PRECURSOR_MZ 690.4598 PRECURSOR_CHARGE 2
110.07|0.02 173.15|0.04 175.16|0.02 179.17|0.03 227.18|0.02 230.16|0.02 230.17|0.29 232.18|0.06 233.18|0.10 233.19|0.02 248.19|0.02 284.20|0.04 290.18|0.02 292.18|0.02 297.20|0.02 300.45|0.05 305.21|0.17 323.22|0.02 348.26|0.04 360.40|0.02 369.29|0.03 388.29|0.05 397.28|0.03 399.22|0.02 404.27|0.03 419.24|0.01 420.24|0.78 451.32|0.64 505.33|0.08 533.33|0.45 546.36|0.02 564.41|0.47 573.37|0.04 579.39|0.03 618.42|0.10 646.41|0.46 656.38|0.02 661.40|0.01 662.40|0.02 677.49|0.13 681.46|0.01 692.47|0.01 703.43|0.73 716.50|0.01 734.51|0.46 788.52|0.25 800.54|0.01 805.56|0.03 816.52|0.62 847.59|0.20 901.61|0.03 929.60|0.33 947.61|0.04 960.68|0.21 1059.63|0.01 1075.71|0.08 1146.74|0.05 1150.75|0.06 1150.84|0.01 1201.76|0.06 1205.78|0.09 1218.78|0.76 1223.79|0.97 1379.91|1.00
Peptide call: (tmtpro)-DLLGIIK(tmtpro)
Match probability: 60%
Next best: (tmtpro)-DLLGLLK(tmtpro), 40%
The I/L forms fit the peaks equally well.
Observed mass: 1378.905 Da
Assigned peaks, taking the likeliest candidate:
110.07|0.02[unassigned] 173.15|0.04[unassigned] 175.16|0.02[unassigned] 179.17|0.03[unassigned] 227.18|0.02[internal LL] 230.16|0.02[unassigned] 230.17|0.29[unassigned] 232.18|0.06[unassigned] 233.18|0.10[unassigned] 233.19|0.02[unassigned] 248.19|0.02[unassigned] 284.20|0.04[internal LLG] 290.18|0.02[unassigned] 292.18|0.02[unassigned] 297.20|0.02[unassigned] 300.45|0.05[unassigned] 305.21|0.17[tag ion] 323.22|0.02[unassigned] 348.26|0.04[unassigned] 360.40|0.02[unassigned] 369.29|0.03[unassigned] 388.29|0.05[unassigned] 397.28|0.03[internal LLGI] 399.22|0.02[unassigned] 404.27|0.03[unassigned] 419.24|0.01[unassigned] 420.24|0.78[b1] 451.32|0.64[y1] 505.33|0.08[a2] 533.33|0.45[b2] 546.36|0.02[unassigned] 564.41|0.47[y2] 573.37|0.04[unassigned] 579.39|0.03[unassigned] 618.42|0.10[a3] 646.41|0.46[b3] 656.38|0.02[unassigned] 661.40|0.01[unassigned] 662.40|0.02[unassigned] 677.49|0.13[y3] 681.46|0.01[precursor-H2O(2+)] 692.47|0.01[unassigned] 703.43|0.73[b4] 716.50|0.01[y4-H2O] 734.51|0.46[y4] 788.52|0.25[a5] 800.54|0.01[unassigned] 805.56|0.03[unassigned] 816.52|0.62[b5] 847.59|0.20[y5] 901.61|0.03[a6] 929.60|0.33[b6] 947.61|0.04[unassigned] 960.68|0.21[y6] 1059.63|0.01[unassigned] 1075.71|0.08[unassigned] 1146.74|0.05[unassigned] 1150.75|0.06[unassigned] 1150.84|0.01[unassigned] 1201.76|0.06[unassigned] 1205.78|0.09[unassigned] 1218.78|0.76[unassigned] 1223.79|0.97[unassigned] 1379.91|1.00[precursor]

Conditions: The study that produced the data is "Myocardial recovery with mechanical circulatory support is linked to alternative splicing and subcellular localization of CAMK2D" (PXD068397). Species: Homo sapiens. The proteins had been digested by trypsin. What were the spectra measured on? Q Exactive HF-X. Charge deconvolution was applied to those fragments whose charge was readable.